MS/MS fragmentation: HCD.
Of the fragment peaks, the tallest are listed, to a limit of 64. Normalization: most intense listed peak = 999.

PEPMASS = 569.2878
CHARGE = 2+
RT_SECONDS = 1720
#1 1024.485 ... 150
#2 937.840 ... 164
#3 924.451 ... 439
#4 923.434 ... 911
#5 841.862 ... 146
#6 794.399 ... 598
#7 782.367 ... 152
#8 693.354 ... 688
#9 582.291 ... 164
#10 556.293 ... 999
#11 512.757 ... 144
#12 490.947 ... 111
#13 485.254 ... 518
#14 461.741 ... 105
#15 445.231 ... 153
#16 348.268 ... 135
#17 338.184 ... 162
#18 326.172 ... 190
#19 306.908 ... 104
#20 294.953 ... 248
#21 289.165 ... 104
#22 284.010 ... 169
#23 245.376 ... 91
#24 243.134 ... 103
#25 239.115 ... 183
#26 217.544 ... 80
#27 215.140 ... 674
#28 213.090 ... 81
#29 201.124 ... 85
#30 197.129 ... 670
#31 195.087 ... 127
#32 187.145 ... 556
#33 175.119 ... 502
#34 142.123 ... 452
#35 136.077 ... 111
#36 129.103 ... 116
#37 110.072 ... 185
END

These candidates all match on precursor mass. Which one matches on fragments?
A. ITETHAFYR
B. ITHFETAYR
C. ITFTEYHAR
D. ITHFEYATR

Result: A, ITETHAFYR.

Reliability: 0.99
Peak labels:
m/z 175.119: y1
m/z 338.184: y2
m/z 485.254: y3
m/z 556.293: y4
m/z 693.354: y5
m/z 794.399: y6
m/z 923.434: y7
m/z 1024.485: y8
m/z 215.140: b2
m/z 445.231: b4
m/z 582.291: b5
m/z 197.129: b2-H2O
m/z 326.172: b3-H2O
m/z 187.145: a2
m/z 239.115: internal TH
m/z 110.072: Imm-H
m/z 136.077: Imm-Y